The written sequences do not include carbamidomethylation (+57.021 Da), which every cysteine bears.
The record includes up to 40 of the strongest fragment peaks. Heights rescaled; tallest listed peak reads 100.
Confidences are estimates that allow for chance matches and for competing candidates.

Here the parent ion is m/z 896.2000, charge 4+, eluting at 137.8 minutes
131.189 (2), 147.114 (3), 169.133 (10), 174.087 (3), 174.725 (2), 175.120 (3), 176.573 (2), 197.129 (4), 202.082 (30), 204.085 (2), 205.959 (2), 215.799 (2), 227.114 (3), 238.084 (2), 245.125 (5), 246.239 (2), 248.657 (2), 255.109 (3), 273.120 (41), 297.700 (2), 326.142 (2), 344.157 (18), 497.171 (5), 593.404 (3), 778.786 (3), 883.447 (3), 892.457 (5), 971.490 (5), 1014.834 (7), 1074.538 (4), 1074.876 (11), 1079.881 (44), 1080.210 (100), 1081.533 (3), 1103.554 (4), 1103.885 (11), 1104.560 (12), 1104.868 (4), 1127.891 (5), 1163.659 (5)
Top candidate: NSAAPVENCTPLSSVSRPLQMNETTANRPSPVR via the M+1 peak (0.60)
Measured neutral mass: 3580.771 Da (M+1 peak)
Peak identities: 175.12 (y1); 971.49 (y26(3+)); 1079.88 (y29(3+)); 1103.55 (y30(3+)); 202.08 (b2); 273.12 (b3); 344.16 (b4); 255.11 (b3-H2O); 326.14 (b4-H2O); 174.09 (a2); 245.13 (a3); 169.13 (internal-PV-CO); 197.13 (internal-PV); 1080.21 (y29(3+) M+1); 1103.89 (y30(3+) M+1)

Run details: The sample material stems from Homo sapiens. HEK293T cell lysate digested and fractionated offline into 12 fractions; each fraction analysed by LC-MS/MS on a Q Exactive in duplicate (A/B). Sample details: strain: HEK293T; material: cells; method: Q Exactive, data-dependent MS/MS. Proteolysis: trypsin. Peptides were fragmented with HCD.